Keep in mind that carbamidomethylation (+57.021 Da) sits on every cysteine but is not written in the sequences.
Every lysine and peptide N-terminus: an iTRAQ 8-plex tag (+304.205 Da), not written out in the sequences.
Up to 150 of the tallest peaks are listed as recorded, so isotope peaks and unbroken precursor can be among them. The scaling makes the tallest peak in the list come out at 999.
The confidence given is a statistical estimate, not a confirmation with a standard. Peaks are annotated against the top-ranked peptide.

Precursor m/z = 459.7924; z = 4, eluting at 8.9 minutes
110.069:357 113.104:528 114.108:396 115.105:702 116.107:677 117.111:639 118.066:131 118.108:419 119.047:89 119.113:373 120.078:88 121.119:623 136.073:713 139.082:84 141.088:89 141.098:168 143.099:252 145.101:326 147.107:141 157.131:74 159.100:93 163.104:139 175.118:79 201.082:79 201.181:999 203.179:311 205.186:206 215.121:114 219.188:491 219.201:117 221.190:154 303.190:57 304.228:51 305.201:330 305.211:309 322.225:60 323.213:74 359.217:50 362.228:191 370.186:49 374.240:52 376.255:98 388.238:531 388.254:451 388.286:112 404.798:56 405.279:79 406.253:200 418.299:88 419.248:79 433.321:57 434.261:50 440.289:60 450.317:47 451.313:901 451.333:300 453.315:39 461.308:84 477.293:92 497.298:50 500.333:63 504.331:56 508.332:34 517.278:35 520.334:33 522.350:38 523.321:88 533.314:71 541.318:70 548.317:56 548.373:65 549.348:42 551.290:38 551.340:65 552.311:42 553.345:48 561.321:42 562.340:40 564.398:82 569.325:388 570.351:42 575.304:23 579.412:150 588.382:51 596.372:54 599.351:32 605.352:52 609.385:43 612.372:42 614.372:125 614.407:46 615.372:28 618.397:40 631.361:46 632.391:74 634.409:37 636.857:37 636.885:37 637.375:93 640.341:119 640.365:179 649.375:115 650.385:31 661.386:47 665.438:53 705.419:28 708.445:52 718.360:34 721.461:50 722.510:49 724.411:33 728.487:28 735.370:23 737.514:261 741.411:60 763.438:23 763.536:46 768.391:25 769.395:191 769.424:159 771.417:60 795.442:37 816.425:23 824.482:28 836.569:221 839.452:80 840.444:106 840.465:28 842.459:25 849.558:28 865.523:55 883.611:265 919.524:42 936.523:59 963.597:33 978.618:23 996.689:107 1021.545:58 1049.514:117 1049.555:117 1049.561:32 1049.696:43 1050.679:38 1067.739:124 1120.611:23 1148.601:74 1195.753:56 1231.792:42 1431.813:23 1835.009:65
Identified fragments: y1 +K = 451.313; y2 +K = 883.611; y3 +I = 996.689; y4 +A = 1067.739; y6++ +AE = 634.409; b1 +T = 406.253; b2 +Y = 569.325; b3 +A = 640.365; b4 +E = 769.395; b5 +A = 840.444; a2 = 541.318; a3 = 612.372; Imm-Y = 136.073; tag ion = 305.211; reporter = 113.104; reporter = 114.108; reporter = 115.105; reporter = 116.107; reporter = 117.111; reporter = 118.108; reporter = 119.113; reporter = 121.119
Possible peptides: {"TYAEAIKK": "99%"}
Modifications: only the fixed ones
Elemental formula: C63[13C]21H142N19[15N]3O22
Precursor mass error: +6.5 ppm
Share of listed intensity explained: 39%
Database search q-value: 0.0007

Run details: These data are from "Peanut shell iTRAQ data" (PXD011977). Taxon: Arachis hypogaea. Recorded for this sample: run type: fraction series; material: shell; extract: high-pH reversed-phase peptide fraction; itraq channels: mixed treatment conditions. The protease used was trypsin. The instrument was TripleTOF 5600.